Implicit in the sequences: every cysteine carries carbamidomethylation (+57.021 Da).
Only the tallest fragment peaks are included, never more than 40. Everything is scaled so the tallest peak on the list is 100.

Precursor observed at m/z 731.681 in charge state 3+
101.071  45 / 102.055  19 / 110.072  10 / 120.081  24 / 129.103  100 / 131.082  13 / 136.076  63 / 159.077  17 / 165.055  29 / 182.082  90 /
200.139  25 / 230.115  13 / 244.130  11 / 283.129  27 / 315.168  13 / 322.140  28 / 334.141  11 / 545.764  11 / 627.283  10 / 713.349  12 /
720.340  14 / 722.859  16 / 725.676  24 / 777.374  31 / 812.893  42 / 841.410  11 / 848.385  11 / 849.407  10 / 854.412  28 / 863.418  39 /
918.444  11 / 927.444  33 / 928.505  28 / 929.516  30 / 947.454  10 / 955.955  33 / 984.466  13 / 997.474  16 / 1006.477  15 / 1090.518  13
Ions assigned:
182.082: y1 +Y
283.129: y2 +T
200.139: b2 +AK
315.168: b3 +D
777.374: b14²⁺
812.893: b15²⁺ +A
863.418: b16²⁺ +T
927.444: b17²⁺ +Q
955.955: b18²⁺ +G
1006.477: b19²⁺ +T
322.140: y3-H2O
849.407: y16-H2O²⁺
854.412: b16-H2O²⁺
918.444: b17-H2O²⁺
997.474: b19-H2O²⁺
725.676: prec-H2O³⁺
131.082: int(GT-CO)
159.077: int(GT)
230.115: int(TQ)
244.130: int(KD)
101.071: Q immonium
102.055: E immonium
136.076: Y immonium
Putative IDs: {"AKDYGSYAQGRINEATQGTY": 0.90}
Theoretical neutral mass: 2192.0134 Da; Share of listed intensity explained: 65%; Order not shown by the fragments: A1-K2, Y4-E14

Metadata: Enzyme used for proteolysis: trypsin. Instrument used: Orbitrap Exploris 480. Fragmentation used: HCD.